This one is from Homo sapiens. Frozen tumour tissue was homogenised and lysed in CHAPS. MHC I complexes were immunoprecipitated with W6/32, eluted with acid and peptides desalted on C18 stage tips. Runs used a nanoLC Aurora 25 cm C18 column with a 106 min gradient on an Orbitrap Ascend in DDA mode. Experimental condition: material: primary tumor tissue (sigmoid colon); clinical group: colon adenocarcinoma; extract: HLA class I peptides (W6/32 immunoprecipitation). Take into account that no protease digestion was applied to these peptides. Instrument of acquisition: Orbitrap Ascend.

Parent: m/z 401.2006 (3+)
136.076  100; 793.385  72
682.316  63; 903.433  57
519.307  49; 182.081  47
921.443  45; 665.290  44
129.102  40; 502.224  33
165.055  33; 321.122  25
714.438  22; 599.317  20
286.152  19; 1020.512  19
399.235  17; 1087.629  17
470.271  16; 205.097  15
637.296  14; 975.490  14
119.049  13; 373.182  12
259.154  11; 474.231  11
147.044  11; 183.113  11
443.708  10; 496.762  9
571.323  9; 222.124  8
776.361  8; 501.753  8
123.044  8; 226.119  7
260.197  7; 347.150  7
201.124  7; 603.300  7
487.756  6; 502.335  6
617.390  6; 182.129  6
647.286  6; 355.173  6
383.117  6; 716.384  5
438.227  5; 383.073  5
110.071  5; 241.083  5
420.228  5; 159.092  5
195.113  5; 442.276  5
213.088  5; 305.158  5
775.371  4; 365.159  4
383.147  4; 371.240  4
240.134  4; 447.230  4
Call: RESEYKQVY (confidence 99%)
PTMs: none | Calculated mass: 1200.5775 Da | Share of listed intensity explained: 47% | Bond coverage: 7 of 8 | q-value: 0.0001 | Species: Homo sapiens
Assigned peaks: immonium Y 136.076 | y1 182.081 | b2 286.152 | b3-H2O 355.173 | b3 373.182 | int(YKQ) 420.228 | a4 474.231 | b8-H2O^2 501.753 | b4 502.224 | a5 637.296 | b5 665.290 | b6-H2O 775.371 | b6-NH3 776.361 | b6 793.385 | b7-H2O 903.433 | b7 921.443 | b8 1020.512
Apparently also in the isolation window: REIAEVNKKL, 3+, precursor 400.58. Ions: y2 260.197 | b3 399.235 | b4 470.271 | y4 502.335 | b5 599.317